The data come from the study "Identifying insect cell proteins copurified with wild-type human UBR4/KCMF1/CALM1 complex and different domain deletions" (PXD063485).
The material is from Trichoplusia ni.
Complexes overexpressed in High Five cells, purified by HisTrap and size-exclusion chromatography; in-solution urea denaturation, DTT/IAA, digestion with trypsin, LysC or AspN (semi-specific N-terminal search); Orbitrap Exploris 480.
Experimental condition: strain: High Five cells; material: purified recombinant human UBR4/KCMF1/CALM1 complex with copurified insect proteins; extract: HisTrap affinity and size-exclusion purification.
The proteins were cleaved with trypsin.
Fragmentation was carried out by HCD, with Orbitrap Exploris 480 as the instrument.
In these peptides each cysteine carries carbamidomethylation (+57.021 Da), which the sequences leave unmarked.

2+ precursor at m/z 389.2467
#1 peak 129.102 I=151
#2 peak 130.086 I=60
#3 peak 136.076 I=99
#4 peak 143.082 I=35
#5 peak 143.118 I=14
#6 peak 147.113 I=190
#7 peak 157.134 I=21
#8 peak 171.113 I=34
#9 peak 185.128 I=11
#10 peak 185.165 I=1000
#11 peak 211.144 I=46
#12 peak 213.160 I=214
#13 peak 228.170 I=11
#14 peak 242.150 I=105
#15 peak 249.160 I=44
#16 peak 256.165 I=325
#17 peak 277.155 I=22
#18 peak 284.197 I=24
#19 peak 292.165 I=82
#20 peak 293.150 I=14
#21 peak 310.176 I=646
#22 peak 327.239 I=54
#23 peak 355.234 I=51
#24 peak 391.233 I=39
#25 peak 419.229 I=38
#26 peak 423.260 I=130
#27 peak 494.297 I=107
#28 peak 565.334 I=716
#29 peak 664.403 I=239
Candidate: LVAAIYK
How sure: almost certain
Close rivals: none in contention
PTMs: none | Chemical formula: C38H64N8O9 | Calculated mass: 776.4796 Da | Backbone bonds with an ion: 6 of 6 | Stretches of unproven order: none
Fragment matches: 147.113 = y(1), 310.176 = y(2), 423.260 = y(3), 494.297 = y(4), 565.334 = y(5), 664.403 = y(6), 213.160 = b(2), 284.197 = b(3), 355.234 = b(4), 129.102 = y(1)-H2O, 130.086 = y(1)-NH3, 292.165 = y(2)-H2O, 293.150 = y(2)-NH3, 185.165 = a(2), 327.239 = a(4), 143.082 = internal AA, 143.118 = internal VA-CO, 157.134 = internal AI-CO, 171.113 = internal VA, 185.128 = internal AI, 242.150 = internal VAA, 249.160 = internal IY-CO, 256.165 = internal AAI, 277.155 = internal IY, 419.229 = internal AAIY, 136.076 = imm. Y